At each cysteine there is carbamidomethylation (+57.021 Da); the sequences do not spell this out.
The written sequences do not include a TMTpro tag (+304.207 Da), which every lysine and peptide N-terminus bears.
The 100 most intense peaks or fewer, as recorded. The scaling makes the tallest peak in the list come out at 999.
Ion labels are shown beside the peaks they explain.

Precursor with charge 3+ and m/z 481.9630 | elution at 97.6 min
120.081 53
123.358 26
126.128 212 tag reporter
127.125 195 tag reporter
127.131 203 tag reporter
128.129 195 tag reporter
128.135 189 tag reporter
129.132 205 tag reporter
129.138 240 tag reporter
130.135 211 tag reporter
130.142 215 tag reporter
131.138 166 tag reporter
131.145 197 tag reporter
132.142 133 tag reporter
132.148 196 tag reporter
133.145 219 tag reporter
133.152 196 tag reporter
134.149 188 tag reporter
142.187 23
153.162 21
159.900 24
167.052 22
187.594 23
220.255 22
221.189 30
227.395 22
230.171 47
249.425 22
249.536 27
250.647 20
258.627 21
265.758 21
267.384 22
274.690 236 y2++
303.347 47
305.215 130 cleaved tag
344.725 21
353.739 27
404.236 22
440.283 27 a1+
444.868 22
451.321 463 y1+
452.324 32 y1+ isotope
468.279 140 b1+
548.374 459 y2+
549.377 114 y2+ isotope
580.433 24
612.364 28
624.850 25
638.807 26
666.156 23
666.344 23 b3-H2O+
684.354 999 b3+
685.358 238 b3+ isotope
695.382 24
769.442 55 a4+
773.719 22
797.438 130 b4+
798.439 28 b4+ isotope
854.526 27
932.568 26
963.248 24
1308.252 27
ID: YTDLVPK (0.90)
Monoisotopic mass: 1442.8630 Da | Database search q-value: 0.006 | From protein: SNW domain-containing protein 1 (Snw1, D4A8G7) | Protein's organism: Rattus norvegicus | Precursor neutral mass: 1442.867 Da | Order not fixed by the main ion series: T2-D3

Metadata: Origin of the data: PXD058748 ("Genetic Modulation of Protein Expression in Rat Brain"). Origin (species): Rattus norvegicus. Experimental condition: material: whole brain. Protease used: trypsin. Spectra from Orbitrap Fusion, fragmentation method HCD.